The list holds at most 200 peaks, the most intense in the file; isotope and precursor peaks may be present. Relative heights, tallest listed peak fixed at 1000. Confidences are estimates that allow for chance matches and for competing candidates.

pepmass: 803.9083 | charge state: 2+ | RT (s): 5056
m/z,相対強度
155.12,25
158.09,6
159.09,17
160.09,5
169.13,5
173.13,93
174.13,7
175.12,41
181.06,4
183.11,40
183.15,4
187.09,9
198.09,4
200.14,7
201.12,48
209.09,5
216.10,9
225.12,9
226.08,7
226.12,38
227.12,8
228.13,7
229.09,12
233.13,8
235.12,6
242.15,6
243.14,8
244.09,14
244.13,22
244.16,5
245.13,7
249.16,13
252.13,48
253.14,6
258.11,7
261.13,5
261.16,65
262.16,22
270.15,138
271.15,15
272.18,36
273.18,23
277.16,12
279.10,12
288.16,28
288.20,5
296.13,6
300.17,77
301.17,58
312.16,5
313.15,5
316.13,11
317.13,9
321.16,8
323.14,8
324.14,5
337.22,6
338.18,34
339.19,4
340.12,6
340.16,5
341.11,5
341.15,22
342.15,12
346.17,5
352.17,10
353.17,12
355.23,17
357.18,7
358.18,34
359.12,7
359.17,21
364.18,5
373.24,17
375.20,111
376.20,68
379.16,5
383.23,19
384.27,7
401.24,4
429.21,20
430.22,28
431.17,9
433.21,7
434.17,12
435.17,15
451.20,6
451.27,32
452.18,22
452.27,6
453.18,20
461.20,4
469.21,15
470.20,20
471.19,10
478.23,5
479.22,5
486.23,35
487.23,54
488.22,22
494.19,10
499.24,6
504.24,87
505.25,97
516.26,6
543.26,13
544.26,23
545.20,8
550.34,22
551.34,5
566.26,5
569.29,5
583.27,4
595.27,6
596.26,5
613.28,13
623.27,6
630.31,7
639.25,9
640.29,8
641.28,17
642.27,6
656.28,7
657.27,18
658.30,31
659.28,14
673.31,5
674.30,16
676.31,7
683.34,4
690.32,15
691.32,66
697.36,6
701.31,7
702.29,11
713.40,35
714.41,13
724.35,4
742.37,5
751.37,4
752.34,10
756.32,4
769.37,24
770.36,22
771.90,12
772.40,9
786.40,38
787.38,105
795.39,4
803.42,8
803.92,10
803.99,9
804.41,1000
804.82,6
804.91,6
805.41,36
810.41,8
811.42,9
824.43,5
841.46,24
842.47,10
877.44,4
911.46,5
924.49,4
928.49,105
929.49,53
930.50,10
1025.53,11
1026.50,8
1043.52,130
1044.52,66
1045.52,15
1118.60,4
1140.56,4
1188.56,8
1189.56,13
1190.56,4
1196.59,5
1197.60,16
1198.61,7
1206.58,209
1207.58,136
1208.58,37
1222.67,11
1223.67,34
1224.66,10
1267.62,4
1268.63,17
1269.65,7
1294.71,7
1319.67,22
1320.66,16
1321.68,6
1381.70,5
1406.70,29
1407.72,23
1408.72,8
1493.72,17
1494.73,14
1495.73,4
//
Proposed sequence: LSSIYDSQYVIYR, very strong
Calculated monoisotopic mass: 1605.8039 Da
Matched intensity: 32%
Bond coverage: 12 of 12
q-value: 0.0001
Observed mass: 1605.802 Da
Order taken from the database: none
Annotation:
m/z 1206.58: y9
m/z 270.15: b3-H2O
m/z 1207.58: y9+i
m/z 1043.52: y8
m/z 928.49: y7
m/z 173.13: a2
m/z 1044.52: y8+i
m/z 929.49: y7+i
m/z 201.12: b2
m/z 175.12: y1
m/z 183.11: b2-H2O
m/z 1208.58: y9+2i
m/z 713.40: y5
m/z 338.18: y2
m/z 451.27: y3
m/z 1406.70: y11
m/z 288.16: b3
m/z 841.46: y6
m/z 1407.72: y11+i
m/z 1319.67: y10
m/z 550.34: y4
m/z 383.23: b4-H2O
m/z 1493.72: y12
m/z 1320.66: y10+i
m/z 1045.52: y8+2i
m/z 271.15: b3-H2O+i
m/z 1494.73: y12+i
m/z 714.41: y5+i
m/z 1189.56: y9-NH3
m/z 930.50: y7+2i
m/z 494.19: internal-YDSQ
m/z 842.47: y6+i
m/z 1408.72: y11+2i
m/z 321.16: y2-NH3
m/z 1188.56: y9-H2O
m/z 1026.50: y8-NH3
m/z 174.13: a2+i
m/z 158.09: y1-NH3
m/z 911.46: y7-NH3
m/z 346.17: internal-SIY-H2O
m/z 364.18: internal-SIY
m/z 478.23: internal-SQYV
m/z 551.34: y4+i
m/z 824.43: y6-NH3
m/z 379.16: internal-SQY
m/z 1190.56: y9-NH3+i
m/z 795.39: precursor-NH3^2
m/z 1495.73: y12+2i

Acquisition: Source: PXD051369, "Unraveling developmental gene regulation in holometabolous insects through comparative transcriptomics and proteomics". Source organism: Bombyx mori. Enzymatic digestion was performed using trypsin. The instrument in this experiment was Orbitrap Exploris 480; ions were fragmented by HCD.